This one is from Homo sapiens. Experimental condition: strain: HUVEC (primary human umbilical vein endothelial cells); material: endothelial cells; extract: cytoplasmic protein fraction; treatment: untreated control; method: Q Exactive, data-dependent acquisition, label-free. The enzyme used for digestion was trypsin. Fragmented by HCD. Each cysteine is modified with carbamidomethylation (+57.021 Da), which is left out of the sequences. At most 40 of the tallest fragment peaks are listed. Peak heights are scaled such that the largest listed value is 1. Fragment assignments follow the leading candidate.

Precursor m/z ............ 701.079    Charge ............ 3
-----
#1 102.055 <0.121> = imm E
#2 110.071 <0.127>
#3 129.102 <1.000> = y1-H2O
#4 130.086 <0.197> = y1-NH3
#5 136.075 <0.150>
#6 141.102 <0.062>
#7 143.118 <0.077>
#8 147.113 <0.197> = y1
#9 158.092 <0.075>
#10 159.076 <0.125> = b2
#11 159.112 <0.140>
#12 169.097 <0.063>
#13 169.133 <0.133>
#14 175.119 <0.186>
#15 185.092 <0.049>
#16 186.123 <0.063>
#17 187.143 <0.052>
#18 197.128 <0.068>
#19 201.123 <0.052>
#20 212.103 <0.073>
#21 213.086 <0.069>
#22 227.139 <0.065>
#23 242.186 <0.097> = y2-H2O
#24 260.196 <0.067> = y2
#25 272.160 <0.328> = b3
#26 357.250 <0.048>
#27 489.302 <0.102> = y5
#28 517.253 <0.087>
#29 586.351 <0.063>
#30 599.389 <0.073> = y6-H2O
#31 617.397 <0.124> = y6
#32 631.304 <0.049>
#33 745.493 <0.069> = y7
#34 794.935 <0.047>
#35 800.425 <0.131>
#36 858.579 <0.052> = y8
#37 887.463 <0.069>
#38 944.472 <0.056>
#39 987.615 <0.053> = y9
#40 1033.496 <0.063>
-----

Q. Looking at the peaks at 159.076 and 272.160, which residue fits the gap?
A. They sit 113.084 apart, and that matches leucine or isoleucine (L/I) (residue mass 113.084).

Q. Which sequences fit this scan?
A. TGLIKGSGTAEVELKKGATLK
Confidence: high

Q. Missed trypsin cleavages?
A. 3 altogether: after K5, K15 and K16.